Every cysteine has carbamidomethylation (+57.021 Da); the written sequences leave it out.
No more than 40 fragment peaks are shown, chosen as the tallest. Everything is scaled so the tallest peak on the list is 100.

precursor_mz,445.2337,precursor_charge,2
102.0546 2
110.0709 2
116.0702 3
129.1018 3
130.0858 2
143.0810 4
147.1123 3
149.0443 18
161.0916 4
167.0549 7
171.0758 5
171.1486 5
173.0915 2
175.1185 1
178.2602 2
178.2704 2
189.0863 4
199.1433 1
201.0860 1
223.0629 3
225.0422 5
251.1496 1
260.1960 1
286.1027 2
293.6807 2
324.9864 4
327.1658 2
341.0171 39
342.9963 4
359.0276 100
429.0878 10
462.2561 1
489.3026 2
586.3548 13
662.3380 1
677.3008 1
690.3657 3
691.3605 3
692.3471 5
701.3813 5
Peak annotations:
y(1)	147.1123
y(2)	260.1960
y(4)	489.3026
y(5)	586.3548
y(5)^2+	293.6807
y(6)	701.3813
b(2)	189.0863
y(1)-H2O	129.1018
y(1)-NH3	130.0858
b(2)-H2O	171.0758
b(3)-H2O	286.1027
a(2)	161.0916
Candidate: STDPTQIK (strong, 90%)
Modified residues: none | Theoretical neutral mass: 888.4553 Da | Precursor mass error: -2.7 ppm | Explained intensity: 16% | From protein: AP-3 complex subunit beta (AP3B2, A0A2I3LMT2) | Neutral mass: 888.453 Da

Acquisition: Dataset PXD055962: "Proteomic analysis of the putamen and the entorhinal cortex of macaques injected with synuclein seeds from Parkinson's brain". The sample: organism: Papio (baboon). Cleavage enzyme: trypsin. Setup: Orbitrap Fusion Lumos, HCD.